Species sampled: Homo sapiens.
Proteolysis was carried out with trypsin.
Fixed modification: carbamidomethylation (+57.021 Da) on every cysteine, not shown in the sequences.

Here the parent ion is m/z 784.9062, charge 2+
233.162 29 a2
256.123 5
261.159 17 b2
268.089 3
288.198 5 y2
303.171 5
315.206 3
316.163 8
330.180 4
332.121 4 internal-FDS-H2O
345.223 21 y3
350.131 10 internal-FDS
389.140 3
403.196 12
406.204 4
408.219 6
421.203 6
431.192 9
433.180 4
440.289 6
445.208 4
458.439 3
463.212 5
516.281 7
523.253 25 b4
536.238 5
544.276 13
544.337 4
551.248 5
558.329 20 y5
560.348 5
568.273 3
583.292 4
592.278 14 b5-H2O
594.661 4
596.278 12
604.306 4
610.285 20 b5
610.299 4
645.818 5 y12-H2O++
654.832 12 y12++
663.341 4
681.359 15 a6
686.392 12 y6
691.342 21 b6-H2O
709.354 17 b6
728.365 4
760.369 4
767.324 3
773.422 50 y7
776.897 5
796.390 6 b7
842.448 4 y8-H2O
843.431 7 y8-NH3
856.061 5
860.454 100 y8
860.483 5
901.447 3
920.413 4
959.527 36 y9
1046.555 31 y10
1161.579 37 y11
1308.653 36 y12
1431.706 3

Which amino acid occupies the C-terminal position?
Arginine, R.

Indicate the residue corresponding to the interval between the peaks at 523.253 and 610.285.
For a gap of 87.032, the match is serine (S), with residue mass 87.032.

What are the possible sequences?
FLFDSVSSQNVGLR - 99%

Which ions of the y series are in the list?
y2, y3, y5, y6, y7, y8, y9, y10, y11 and y12.

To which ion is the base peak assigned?
Ion y8 is the peak at m/z 860.454: the last 8 residues (SSQNVGLR), charge 1+.

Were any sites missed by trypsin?
Count: 0.